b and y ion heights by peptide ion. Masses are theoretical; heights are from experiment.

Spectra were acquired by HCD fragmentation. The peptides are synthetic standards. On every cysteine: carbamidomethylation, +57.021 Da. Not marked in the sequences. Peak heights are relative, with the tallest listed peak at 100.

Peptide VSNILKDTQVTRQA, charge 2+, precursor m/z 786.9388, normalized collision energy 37
187.108,35 [b2]
301.151,86 [b3]
414.235,18 [b4]
475.262,24 [y4]
523.783,26 [y9++]
803.437,76 [y7]
918.464,88 [y8]
1046.559,100 [y9]
1159.643,76 [y10]

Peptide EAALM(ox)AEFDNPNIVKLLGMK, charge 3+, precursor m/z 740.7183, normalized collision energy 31
147.113,35 [y1]
201.087,68 [b2]
272.124,100 [b3]
335.175,35 [y3]
385.208,31 [b4]
448.259,14 [y4]
556.847,22 [y10++]
561.343,11 [y5]
613.868,33 [y11++]
671.382,15 [y12++]
689.438,18 [y6]
744.916,45 [y13++]
788.506,29 [y7]
809.437,44 [y14++]
844.956,95 [y15++]
918.473,93 [y16++]
975.015,16 [y17++]
1010.534,23 [y18++]
1112.686,37 [y10]
1226.729,15 [y11]

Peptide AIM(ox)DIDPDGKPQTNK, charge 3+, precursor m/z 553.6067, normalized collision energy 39
147.113,10 [y1]
185.128,22 [b2]
261.156,10 [y2]
332.164,6 [b3]
362.203,20 [y3]
386.719,5 [y7++]
444.233,3 [y8++]
447.191,6 [b4]
490.262,4 [y4]
492.759,31 [y9++]
550.273,5 [y10++]
560.275,1 [b5]
587.315,100 [y5]
664.328,1 [y12++]
675.302,1 [b6]
715.410,3 [y6]
737.846,1 [y13++]
772.431,20 [y7]
887.458,12 [y8]
984.511,30 [y9]
1099.538,6 [y10]
1212.622,1 [y11]
1327.649,1 [y12]

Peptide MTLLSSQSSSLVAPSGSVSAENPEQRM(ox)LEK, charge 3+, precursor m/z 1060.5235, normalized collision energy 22
346.180,19 [b3]
459.264,22 [b4]
546.296,9 [b5]
633.328,5 [b6]
761.386,14 [b7]
848.418,6 [b8]
889.423,4 [y16++]
937.949,73 [y17++]
973.468,100 [y18++]
1022.482,5 [b10]
1023.002,59 [y19++]
1079.544,33 [y20++]
1123.060,30 [y21++]
1135.566,9 [b11]
1166.576,45 [y22++]
1210.092,67 [y23++]
1234.635,11 [b12]
1274.121,23 [y24++]
1317.637,43 [y25++]
1361.153,73 [y26++]
1417.695,8 [y27++]
1474.238,6 [y28++]

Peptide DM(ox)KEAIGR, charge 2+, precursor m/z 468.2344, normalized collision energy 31
175.119,19 [y1]
232.140,18 [y2]
263.070,18 [b2]
337.203,29 [y6++]
345.224,16 [y3]
391.165,2 [b3]
410.721,59 [y7++]
416.262,61 [y4]
520.207,3 [b4]
545.304,100 [y5]
591.244,2 [b5]
673.399,74 [y6]
761.350,2 [b7]

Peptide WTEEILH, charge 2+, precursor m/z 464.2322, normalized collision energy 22
156.077,47 [y1]
269.161,27 [y2]
288.134,34 [b2]
382.245,15 [y3]
417.177,2 [b3]
511.287,26 [y4]
546.219,2 [b4]
640.330,100 [y5]
659.304,3 [b5]
741.378,84 [y6]
772.388,1 [b6]

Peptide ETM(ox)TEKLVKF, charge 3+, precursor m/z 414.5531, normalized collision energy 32
166.086,33 [y1]
294.181,100 [y2]
393.250,3 [y3]
432.763,4 [y7++]
506.334,4 [y4]
556.805,5 [y9++]
634.429,5 [y5]
763.471,4 [y6]
864.519,2 [y7]

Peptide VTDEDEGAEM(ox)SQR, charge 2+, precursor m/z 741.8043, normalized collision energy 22
175.119,18 [y1]
201.123,36 [b2]
303.178,6 [y2]
316.150,14 [b3]
390.210,26 [y3]
445.193,24 [b4]
537.245,29 [y4]
560.220,36 [b5]
584.233,5 [y10++]
641.746,43 [y11++]
666.288,48 [y5]
689.262,37 [b6]
692.270,48 [y12++]
737.325,27 [y6]
746.284,15 [b7]
794.346,100 [y7]
817.321,21 [b8]
923.389,41 [y8]
946.364,10 [b9]
1038.416,39 [y9]
1093.399,7 [b10]
1167.458,11 [y10]
1282.485,43 [y11]
1308.490,7 [b12]
1383.533,5 [y12]

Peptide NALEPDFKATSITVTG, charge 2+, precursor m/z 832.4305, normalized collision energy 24
177.087,35 [y2]
186.087,32 [b2]
276.155,12 [y3]
299.171,78 [b3]
377.203,9 [y4]
428.214,100 [b4]
490.287,2 [y5]
525.267,1 [b5]
544.275,2 [b10++]
577.319,2 [y6]
587.791,3 [b11++]
618.827,7 [y12++]
644.333,6 [b12++]
678.367,1 [y7]
683.348,1 [y13++]
694.856,29 [b13++]
739.891,2 [y14++]
744.391,8 [b14++]
787.362,6 [b7]
794.914,31 [b15++]
877.499,3 [y9]
915.457,2 [b8]
986.494,2 [b9]
1024.567,7 [y10]
1087.542,7 [b10]
1139.594,2 [y11]
1174.574,6 [b11]
1236.647,78 [y12]
1287.658,19 [b12]
1365.690,17 [y13]
1388.706,15 [b13]
1478.774,3 [y14]
1487.774,7 [b14]

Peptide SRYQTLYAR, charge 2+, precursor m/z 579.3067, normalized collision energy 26
175.119,74 [y1]
244.140,25 [b2]
246.156,8 [y2]
409.219,9 [y3]
522.303,12 [y4]
623.351,40 [y5]
749.394,39 [b6]
751.410,30 [y6]
912.457,52 [b7]
914.473,100 [y7]
983.495,80 [b8]

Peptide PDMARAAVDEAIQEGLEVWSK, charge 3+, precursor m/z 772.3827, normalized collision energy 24
147.113,12 [y1]
213.087,5 [b2]
234.145,16 [y2]
286.136,8 [b5++]
406.708,4 [b8++]
420.224,29 [y3]
464.221,12 [b9++]
519.293,16 [y4]
528.743,33 [b10++]
538.275,20 [y9++]
564.261,100 [b11++]
594.817,16 [y10++]
620.803,26 [b12++]
630.335,8 [y11++]
648.335,21 [y5]
684.832,28 [b13++]
761.419,15 [y6]
777.865,8 [b15++]
812.408,17 [b8]
818.441,59 [y7]
834.406,10 [b16++]
898.928,8 [b17++]
927.435,14 [b9]
947.483,46 [y8]
1075.542,41 [y9]
1127.515,36 [b11]
1188.626,10 [y10]
1240.599,19 [b12]

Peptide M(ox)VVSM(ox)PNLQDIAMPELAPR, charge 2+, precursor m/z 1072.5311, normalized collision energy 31
247.111,31 [b2]
346.180,49 [b3]
433.212,14 [b4]
682.388,56 [y6]
782.911,18 [y14++]
813.429,14 [y7]
884.466,25 [y8]
997.550,22 [y9]
1112.577,21 [y10]
1240.635,26 [y11]
1564.815,100 [y14]

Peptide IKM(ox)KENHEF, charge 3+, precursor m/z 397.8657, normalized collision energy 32
166.086,100 [y1]
195.114,31 [b3++]
242.186,23 [b2]
295.129,11 [y2]
432.188,34 [y3]
449.234,15 [b7++]
475.705,17 [y7++]
539.753,56 [y8++]
546.231,19 [y4]
675.273,25 [y5]
803.368,58 [y6]
950.404,9 [y7]

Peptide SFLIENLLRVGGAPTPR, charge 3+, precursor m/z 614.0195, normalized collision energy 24
235.108,34 [b2]
235.640,5 [y4++]
348.192,35 [b3]
377.714,1 [y8++]
455.764,15 [y9++]
461.276,9 [b4]
470.272,20 [y4]
512.307,17 [y10++]
541.309,3 [y5]
543.819,25 [b9++]
568.849,9 [y11++]
590.318,4 [b5]
593.353,5 [b10++]
598.331,18 [y6]
621.864,7 [b11++]
625.870,27 [y12++]
650.375,5 [b12++]
655.352,16 [y7]
685.893,4 [b13++]
690.391,100 [y13++]
704.361,1 [b6]
746.933,89 [y14++]
754.421,10 [y8]
784.943,4 [b15++]
803.475,87 [y15++]
817.445,4 [b7]
930.529,2 [b8]
1086.631,2 [b9]
1370.779,1 [b13]